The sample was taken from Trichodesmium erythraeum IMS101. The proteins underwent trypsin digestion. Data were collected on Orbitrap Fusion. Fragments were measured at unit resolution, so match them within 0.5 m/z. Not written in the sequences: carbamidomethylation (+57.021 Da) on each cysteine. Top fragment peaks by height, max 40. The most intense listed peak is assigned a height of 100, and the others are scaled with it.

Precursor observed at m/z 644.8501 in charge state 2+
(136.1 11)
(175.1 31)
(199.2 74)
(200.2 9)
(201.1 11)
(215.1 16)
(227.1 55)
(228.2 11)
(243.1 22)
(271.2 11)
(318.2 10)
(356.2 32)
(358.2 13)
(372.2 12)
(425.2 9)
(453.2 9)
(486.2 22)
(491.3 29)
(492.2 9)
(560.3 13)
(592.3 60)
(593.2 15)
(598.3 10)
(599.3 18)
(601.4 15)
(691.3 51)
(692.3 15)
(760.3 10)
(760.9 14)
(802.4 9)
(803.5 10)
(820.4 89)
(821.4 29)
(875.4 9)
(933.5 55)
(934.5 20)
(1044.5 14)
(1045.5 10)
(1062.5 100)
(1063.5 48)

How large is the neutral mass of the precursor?
1287.686 Da [(m/z − 1.00728) × 2].

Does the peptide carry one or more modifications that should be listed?
No, there is none to report.

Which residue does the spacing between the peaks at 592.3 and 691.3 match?
Subtraction gives 99.0, which matches the residue mass of valine (V) (99.1).

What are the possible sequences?
#1 IIEIEVTGVCR [very strong]

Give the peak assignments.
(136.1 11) none
(175.1 31) y1
(199.2 74) a2
(200.2 9) none
(201.1 11) none
(215.1 16) none
(227.1 55) b2
(228.2 11) none
(243.1 22) none
(271.2 11) none
(318.2 10) y2-NH3
(356.2 32) b3
(358.2 13) none
(372.2 12) none
(425.2 9) none
(453.2 9) none
(486.2 22) none
(491.3 29) y4
(492.2 9) y4 13C
(560.3 13) none
(592.3 60) y5
(593.2 15) y5 13C
(598.3 10) b5
(599.3 18) none
(601.4 15) none
(691.3 51) y6
(692.3 15) y6 13C
(760.3 10) none
(760.9 14) none
(802.4 9) y7-H2O
(803.5 10) none
(820.4 89) y7
(821.4 29) y7 13C
(875.4 9) none
(933.5 55) y8
(934.5 20) y8 13C
(1044.5 14) y9-H2O
(1045.5 10) none
(1062.5 100) y9
(1063.5 48) y9 13C

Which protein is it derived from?
CpcD phycobilisome linker-like (Tery_0986, Q117F8), residues 19 to 29.

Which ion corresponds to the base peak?
At m/z 1062.5: y9, corresponding to the last 9 residues (EIEVTGVCR), charge 1+.